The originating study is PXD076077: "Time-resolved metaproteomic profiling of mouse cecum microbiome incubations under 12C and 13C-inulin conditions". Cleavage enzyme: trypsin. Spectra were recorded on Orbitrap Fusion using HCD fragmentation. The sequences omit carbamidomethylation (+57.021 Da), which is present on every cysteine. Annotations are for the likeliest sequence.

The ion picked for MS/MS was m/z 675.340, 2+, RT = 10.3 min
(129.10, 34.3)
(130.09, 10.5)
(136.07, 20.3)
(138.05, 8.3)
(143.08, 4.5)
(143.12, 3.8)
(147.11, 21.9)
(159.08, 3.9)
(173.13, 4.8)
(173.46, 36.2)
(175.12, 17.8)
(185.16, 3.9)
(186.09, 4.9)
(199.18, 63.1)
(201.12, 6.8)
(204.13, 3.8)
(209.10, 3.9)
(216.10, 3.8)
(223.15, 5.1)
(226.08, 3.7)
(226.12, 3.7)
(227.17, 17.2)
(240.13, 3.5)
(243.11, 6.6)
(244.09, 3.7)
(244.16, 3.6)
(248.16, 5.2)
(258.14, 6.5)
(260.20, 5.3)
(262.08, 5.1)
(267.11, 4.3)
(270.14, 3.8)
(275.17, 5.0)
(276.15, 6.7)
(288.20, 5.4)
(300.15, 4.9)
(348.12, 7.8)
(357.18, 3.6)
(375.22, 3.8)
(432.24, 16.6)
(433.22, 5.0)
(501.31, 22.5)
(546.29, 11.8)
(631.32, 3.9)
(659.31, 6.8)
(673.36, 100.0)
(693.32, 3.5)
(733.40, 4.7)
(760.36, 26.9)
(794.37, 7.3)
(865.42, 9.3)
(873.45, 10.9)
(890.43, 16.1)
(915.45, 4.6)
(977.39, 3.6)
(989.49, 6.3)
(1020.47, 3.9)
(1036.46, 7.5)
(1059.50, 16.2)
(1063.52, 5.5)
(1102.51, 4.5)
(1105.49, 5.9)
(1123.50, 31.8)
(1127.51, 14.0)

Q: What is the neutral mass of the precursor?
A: The m/z less the proton mass (1.00728), all multiplied by 2, is 1348.665 Da.

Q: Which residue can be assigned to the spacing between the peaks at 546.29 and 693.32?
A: Peak-to-peak difference 147.03; matches methionine (M) with oxidation, residue mass 147.04.

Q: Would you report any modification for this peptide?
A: Yes, the peptide bears oxidation on M8.

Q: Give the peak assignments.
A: 147.11 y1, 248.16 y2, 432.24 y4, 546.29 y5, 693.32 y6, 794.37 y7, 1036.46 y10, 1123.50 y11, 227.17 b2, 1102.51 b11, 129.10 y1-H2O, 130.09 y1-NH3, 915.45 y9-CH4SO, 1059.50 y11-CH4SO, 1105.49 y11-H2O, 199.18 a2, 240.13 internal ISG-H2O, 243.11 internal GGQ, 258.14 internal ISG

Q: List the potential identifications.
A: IISGGQTM[Oxidation]NPSTK 0.99

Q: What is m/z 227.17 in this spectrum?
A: The peak at m/z 227.17 belongs to b2, i.e. the first 2 residues (II), charge 1+.

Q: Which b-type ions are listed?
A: b2 and b11.

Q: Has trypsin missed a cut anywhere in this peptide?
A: Missed sites: 0.

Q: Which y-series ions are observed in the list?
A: y1, y2, y4, y5, y6, y7, y10 and y11.